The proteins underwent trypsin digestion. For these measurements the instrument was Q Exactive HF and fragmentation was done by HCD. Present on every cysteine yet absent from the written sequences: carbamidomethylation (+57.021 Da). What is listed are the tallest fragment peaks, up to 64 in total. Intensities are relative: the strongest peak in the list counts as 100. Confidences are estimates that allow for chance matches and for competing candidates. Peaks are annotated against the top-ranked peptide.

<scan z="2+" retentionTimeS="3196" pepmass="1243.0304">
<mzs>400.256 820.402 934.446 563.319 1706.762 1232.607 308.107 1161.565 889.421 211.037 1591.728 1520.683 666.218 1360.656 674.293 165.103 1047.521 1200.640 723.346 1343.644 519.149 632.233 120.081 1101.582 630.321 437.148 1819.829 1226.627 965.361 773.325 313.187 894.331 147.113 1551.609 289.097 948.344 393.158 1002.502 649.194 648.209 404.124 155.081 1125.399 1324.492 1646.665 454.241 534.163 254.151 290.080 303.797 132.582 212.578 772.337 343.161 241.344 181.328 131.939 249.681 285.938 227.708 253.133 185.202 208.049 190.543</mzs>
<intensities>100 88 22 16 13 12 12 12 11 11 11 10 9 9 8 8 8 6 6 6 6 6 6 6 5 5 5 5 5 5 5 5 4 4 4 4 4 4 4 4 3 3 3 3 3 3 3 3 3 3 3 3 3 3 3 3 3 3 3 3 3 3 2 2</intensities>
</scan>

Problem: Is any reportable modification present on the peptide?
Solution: The answer is no.

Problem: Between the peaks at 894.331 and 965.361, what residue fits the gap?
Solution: A residue mass of 71.037, that of alanine (A), matches the observed gap of 71.030.

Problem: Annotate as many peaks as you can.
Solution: 147.113 y1 +K, 400.256 y4 +PGV, 563.319 y5 +Y, 723.346 y6 +C, 820.402 y7 +P, 934.446 y8 +N, 1047.521 y9 +L, 1161.565 y10 +N, 1232.607 y11 +A, 1360.656 y12 +Q, 1520.683 y13 +C, 1591.728 y14 +A, 1706.762 y15 +D, 1819.829 y16 +L, 308.107 b2 +FC, 437.148 b3 +E, 666.218 b5 +ND, 894.331 b7 +LD, 965.361 b8 +A, 1125.399 b9 +C, 1324.492 b11 +QA, 1551.609 b13 +NL, 1343.644 y12-NH3, 534.163 b4-NH3, 648.209 b5-H2O, 649.194 b5-NH3, 948.344 b8-NH3, 155.081 int. PG, 254.151 int. PGV, 289.097 int. CQ, 290.080 int. CE, 343.161 int. NDL, 404.124 int. CEN, 519.149 int. CEND, 674.293 int. PCYPGV, 120.081 immonium F

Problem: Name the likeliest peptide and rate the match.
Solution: FCENDLDACQANLNPCYPGVK 0.99

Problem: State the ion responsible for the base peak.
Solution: The signal at m/z 400.256 corresponds to y4, namely the last 4 residues (PGVK), charge 1+.

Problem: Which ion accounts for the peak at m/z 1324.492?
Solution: m/z 1324.492 is assigned as b11, that is, the first 11 residues (FCENDLDACQA), charge 1+.